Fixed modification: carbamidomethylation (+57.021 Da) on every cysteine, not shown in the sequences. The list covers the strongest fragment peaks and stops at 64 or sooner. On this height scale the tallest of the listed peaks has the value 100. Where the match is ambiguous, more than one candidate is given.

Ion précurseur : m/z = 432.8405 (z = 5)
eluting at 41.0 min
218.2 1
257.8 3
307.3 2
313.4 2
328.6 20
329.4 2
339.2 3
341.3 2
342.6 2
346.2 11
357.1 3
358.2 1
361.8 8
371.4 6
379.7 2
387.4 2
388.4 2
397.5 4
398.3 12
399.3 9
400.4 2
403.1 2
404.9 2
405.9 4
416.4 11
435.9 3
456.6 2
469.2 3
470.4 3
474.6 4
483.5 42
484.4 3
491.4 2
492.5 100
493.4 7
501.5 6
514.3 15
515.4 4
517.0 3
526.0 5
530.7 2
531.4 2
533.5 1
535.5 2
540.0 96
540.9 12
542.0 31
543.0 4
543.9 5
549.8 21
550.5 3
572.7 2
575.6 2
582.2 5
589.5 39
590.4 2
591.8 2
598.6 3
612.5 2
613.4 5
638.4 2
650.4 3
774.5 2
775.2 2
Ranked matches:
* LKEHDQDVLVLEKVPAGNR: very high
Modified residues: none; Monoisotopic mass: 2159.1699 Da; Mass error: -1.7 ppm; Backbone bonds with an ion: 6 of 18; Measured neutral mass: 2159.166 Da
What each peak is:
y9+++: 328.6
y3+: 346.2
y10+++: 361.8
b8++: 483.5
y9++: 492.5
y5+: 514.3
y5+ iso1: 515.4
b9++: 540.0
y10++: 542.0
b14+++: 549.8
b10++: 589.5
y11++: 598.6
y6+: 613.4

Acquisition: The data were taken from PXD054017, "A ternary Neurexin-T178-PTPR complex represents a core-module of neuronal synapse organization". The study covers Mus musculus and Rattus norvegicus. Experimental condition: material: brain membrane fraction; treatment: affinity purification with anti-RTN4R; method: Orbitrap Elite, CID top10. The protease here was trypsin. Fragment m/z values are accurate only to about 0.5.